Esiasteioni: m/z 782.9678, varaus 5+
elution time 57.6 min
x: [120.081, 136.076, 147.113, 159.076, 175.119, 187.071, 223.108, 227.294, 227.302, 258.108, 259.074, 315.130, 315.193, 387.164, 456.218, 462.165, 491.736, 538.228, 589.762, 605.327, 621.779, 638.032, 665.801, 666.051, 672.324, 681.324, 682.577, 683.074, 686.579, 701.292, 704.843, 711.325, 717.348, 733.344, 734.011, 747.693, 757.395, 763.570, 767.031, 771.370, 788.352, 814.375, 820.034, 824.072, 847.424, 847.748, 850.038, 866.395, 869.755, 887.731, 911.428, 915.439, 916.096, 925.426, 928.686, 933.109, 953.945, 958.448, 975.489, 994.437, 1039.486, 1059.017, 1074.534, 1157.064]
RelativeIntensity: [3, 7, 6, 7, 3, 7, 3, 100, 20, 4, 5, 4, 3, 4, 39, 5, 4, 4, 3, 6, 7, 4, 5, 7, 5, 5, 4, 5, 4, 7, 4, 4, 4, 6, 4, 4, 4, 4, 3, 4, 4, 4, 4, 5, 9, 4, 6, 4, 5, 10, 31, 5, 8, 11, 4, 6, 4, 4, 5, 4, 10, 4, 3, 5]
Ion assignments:
175.119 y1+ +R
538.228 y4+ +M(+15.99)ES
701.292 y5+ +Y
814.375 y6+ +L
911.428 y7+ +P
456.218 y7++
491.736 y8++ +A
1039.486 y9+ +G
975.489 y27+++
187.071 b2+ +GE
315.130 b3+ +Q
462.165 b4+ +M(+15.99)
159.076 a2+
120.081 imm. F
136.076 imm. Y
Putative IDs:
1. GEQM(+15.99)ASYFGHSVAVTDVNGDGRHDLLVGAPLYM(+15.99)ESR, probability 90%
Mods: oxidation on M4 and oxidation on M33 | Elemental formula: C167H256N48O57S2 | Theoretical neutral mass: 3909.8050 Da | Share of listed intensity explained: 29% | Bond coverage: 11 of 35 | Source protein: Integrin alpha-IIb (ITGA2B, P08514) | Location: 313-348 | Species: Homo sapiens | Neutral mass: 3909.803 Da

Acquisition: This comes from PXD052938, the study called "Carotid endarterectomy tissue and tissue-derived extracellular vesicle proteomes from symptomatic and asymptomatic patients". The sample derives from Homo sapiens. Enzyme: trypsin. For these measurements the instrument was Orbitrap Exploris 480 and fragmentation was done by HCD.